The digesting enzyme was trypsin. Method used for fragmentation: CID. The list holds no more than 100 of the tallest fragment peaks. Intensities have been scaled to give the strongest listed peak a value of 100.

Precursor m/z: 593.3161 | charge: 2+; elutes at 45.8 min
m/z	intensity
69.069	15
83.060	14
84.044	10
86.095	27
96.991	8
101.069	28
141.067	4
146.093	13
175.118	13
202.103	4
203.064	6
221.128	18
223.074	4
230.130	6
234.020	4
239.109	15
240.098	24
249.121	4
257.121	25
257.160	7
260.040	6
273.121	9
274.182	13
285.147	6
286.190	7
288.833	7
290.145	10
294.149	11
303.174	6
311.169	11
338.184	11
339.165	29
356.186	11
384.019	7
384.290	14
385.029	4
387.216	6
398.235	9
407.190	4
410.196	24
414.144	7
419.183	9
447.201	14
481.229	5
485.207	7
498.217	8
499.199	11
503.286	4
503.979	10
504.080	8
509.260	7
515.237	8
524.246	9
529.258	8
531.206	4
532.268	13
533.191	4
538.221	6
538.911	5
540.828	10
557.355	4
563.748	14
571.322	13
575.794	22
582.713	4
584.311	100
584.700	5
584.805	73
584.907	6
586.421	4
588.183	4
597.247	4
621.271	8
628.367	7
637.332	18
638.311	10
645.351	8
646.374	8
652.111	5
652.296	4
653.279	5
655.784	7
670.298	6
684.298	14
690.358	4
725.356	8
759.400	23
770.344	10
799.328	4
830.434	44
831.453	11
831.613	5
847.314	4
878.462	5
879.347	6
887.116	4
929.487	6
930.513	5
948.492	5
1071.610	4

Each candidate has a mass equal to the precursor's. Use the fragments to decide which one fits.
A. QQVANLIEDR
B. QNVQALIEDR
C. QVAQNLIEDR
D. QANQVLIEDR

A
Counting the matched b and y ions gives 10 for A, 5 for B, 6 for C and 5 for D.

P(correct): 0.99
Assigned peaks: immonium E-18 at 84.044, immonium L/I at 86.095, a1 at 101.069, y1 at 175.118, b2-18 at 239.109, b2-17 at 240.098, b2 at 257.121, y2-17 at 273.121, y2 at 290.145, b3-18 at 338.184, b3-17 at 339.165, b3 at 356.186, int(VANL) at 398.235, b4-17 at 410.196, y3 at 419.183, y4-17 at 515.237, b5-17 at 524.246, y4 at 532.268, parent-18^2 at 584.311, parent-17^2 at 584.805, b6-17 at 637.332, y5 at 645.351, y6 at 759.400, y7 at 830.434, b8-18 at 878.462, y8 at 929.487